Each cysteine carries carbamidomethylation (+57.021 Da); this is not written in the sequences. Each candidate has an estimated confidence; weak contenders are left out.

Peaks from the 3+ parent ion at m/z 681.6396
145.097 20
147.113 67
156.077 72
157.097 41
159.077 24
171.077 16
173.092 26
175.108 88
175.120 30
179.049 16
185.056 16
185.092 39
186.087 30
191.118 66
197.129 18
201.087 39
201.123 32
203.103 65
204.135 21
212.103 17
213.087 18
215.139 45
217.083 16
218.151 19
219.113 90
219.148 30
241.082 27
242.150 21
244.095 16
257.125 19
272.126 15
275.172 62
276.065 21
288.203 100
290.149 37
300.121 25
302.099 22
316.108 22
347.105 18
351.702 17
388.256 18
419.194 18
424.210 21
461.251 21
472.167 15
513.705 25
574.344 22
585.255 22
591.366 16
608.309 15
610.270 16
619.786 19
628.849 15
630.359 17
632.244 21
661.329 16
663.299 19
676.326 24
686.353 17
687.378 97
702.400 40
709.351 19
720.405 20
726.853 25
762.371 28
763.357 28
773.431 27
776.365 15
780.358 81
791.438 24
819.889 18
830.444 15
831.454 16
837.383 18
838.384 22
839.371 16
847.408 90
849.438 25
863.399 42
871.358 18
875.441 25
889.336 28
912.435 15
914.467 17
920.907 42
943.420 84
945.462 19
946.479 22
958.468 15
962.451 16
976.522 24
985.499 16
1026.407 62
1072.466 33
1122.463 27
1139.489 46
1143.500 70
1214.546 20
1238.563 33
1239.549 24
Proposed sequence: TTDSDATIVIHEQSQTCH
Probability correct: 99%
Close rivals: -
Modified residues: only the fixed ones; Formula: C82H131N25O34S; Monoisotopic mass: 2041.9011 Da; Share of listed intensity explained: 25%; Bond coverage: 13 of 17; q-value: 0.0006; Protein match: Aminoacyl-histidine dipeptidase (GL50803_0015832, A0A644FAV9); Residues: 306-323; Order taken from the database: E12-Q13, S14-T16
Annotation: 156.077 y1, 175.108 a2, 185.092 b2-18, 203.103 b2, 300.121 b3-18, 316.108 y2, 513.705 y8^2, 619.786 y10^2, 632.244 y5, 676.326 y11^2, 726.853 y12^2, 762.371 y13^2, 819.889 y14^2, 863.399 y15^2, 889.336 y7, 920.907 y16^2, 1026.407 y8, 1122.463 y9-17, 1139.489 y9, 1238.563 y10

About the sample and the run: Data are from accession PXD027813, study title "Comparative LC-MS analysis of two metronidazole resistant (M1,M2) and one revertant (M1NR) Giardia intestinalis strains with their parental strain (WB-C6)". The sample is from Giardia lamblia ATCC 50803. Experimental condition: material: trophozoite cells; medium: TYI-S-33; strain: WB-C6; genotype: parental, metronidazole sensitive. Digest: trypsin. The peptide ions were fragmented by HCD; the mass spectrometer was Q Exactive Plus.